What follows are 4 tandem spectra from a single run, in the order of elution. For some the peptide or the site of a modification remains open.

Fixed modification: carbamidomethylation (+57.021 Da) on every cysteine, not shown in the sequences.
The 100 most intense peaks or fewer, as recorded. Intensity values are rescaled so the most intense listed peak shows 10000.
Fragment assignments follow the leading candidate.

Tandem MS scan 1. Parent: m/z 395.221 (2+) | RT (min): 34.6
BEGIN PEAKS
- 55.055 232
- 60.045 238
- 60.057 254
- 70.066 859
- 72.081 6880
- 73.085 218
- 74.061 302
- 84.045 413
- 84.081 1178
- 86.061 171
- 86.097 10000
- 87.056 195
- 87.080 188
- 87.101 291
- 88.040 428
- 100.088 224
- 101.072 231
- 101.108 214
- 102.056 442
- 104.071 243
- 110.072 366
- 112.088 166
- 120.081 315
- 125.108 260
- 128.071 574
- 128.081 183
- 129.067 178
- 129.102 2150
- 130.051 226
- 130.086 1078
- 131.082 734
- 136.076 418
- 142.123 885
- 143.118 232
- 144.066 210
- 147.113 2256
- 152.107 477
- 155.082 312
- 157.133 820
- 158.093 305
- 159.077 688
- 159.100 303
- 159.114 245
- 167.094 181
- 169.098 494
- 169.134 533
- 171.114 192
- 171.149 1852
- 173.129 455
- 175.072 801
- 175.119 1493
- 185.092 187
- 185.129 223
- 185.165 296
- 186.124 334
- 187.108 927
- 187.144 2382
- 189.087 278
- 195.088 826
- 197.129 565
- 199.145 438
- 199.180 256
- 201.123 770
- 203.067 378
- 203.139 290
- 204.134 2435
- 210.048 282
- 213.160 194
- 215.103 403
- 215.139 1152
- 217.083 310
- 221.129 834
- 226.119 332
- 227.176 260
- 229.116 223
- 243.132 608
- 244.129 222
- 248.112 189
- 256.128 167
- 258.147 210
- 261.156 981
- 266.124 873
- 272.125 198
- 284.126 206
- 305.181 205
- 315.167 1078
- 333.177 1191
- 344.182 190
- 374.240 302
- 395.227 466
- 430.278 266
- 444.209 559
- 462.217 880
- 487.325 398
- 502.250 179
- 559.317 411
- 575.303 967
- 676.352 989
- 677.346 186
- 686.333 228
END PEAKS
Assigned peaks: 74.061 is immonium T | 84.045 is immonium E-H2O | 84.081 is immonium K-NH3 | 86.097 is immonium L/I | 87.101 is immonium L/I 13C | 101.108 is immonium K | 102.056 is immonium E | 129.102 is y1-H2O | 130.086 is y1-NH3 | 147.113 is y1 | 186.124 is y2-H2O | 187.108 is y2-NH3 | 187.144 is a2 | 197.129 is b2-H2O | 204.134 is y2 | 215.139 is b2 | 315.167 is y3-H2O | 333.177 is y3 | 344.182 is int TLE | 444.209 is y4-H2O | 462.217 is y4 | 575.303 is y5 | 676.352 is y6
ID: LTLEEGK [confident, 98%]
Bonds covered: 6 of 6 | Measured neutral mass: 788.427 Da

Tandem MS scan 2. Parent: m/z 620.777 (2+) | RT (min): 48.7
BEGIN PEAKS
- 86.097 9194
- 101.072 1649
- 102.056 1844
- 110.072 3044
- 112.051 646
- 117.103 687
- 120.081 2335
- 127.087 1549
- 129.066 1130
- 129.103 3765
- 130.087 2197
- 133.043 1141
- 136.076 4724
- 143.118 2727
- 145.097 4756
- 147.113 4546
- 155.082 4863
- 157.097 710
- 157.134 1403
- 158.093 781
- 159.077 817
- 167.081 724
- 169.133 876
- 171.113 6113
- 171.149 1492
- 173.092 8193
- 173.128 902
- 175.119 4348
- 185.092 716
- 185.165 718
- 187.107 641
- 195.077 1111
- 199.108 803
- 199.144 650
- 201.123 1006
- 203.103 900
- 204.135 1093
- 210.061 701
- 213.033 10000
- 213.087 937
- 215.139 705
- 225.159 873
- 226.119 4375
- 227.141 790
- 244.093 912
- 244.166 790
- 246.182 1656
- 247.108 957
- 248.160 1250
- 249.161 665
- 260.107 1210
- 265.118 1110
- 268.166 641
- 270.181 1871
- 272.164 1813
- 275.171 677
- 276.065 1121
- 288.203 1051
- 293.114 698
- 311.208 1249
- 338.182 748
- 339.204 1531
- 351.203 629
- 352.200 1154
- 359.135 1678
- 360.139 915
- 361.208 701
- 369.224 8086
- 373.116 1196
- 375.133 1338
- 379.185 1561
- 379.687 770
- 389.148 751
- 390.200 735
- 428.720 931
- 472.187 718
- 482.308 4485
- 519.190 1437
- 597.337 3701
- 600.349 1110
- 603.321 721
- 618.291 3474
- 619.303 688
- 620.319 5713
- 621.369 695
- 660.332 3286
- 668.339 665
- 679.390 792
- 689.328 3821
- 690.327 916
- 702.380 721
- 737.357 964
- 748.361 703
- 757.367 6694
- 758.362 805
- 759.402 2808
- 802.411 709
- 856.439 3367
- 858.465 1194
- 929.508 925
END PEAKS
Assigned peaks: none made
ID: no confident match
Measured neutral mass: 1239.539 Da

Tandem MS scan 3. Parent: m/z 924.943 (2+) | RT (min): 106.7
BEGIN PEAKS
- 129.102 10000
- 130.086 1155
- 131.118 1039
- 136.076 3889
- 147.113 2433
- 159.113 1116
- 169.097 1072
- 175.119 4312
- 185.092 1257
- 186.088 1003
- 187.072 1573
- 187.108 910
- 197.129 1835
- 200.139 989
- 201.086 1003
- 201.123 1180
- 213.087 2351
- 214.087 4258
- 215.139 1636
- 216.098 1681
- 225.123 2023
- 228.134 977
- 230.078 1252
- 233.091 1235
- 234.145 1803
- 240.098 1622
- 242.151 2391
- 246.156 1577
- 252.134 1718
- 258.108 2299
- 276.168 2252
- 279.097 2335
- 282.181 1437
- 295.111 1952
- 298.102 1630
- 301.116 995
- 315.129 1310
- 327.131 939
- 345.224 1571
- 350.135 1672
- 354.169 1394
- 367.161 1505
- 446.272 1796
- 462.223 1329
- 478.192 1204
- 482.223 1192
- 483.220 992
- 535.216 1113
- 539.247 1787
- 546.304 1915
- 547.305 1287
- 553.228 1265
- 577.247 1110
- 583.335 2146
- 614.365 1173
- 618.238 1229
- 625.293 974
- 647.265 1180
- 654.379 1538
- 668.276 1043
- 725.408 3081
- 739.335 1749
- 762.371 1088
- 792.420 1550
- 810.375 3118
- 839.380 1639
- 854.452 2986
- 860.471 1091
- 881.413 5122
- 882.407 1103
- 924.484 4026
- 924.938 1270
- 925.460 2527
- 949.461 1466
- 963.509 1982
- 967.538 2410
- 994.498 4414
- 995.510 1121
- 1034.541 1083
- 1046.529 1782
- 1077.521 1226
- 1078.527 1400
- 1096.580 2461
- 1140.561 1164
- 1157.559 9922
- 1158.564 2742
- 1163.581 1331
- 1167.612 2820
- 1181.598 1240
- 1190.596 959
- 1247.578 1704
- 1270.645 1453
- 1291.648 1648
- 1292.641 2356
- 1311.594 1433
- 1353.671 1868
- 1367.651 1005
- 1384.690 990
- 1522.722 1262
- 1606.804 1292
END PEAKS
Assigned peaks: none made
ID: unidentified
Measured neutral mass: 1847.871 Da

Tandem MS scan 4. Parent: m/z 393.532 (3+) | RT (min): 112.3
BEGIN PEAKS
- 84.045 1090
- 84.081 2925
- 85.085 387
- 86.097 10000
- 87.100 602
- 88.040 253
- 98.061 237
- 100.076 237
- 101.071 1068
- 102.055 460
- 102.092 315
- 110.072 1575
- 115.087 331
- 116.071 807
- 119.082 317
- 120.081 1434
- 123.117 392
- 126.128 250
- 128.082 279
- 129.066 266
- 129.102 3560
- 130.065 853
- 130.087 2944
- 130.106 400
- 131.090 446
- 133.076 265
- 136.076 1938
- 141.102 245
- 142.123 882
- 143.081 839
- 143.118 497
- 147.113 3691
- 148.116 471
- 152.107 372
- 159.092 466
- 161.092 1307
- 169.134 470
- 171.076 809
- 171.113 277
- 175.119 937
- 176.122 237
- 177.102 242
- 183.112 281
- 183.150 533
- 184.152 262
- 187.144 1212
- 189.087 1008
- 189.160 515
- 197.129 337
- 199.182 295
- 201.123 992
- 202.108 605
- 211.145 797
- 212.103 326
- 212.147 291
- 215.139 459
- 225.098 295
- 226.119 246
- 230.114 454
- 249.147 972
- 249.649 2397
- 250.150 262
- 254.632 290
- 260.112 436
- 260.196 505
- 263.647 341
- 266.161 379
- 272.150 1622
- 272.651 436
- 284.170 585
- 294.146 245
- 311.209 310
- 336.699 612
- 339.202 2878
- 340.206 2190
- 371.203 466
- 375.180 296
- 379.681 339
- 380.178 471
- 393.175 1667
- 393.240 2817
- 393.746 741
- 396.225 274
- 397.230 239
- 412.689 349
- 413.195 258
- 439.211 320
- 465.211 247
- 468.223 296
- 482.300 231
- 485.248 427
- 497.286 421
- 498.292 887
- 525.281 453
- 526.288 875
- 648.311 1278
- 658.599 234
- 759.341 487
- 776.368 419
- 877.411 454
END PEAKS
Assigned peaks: none made
ID: no peptide assigned
Measured neutral mass: 1177.574 Da

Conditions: Species listed for the study: Caenorhabditis elegans and Homo sapiens. The sample was digested using trypsin. Instrument = Q Exactive HF; fragmentation = HCD.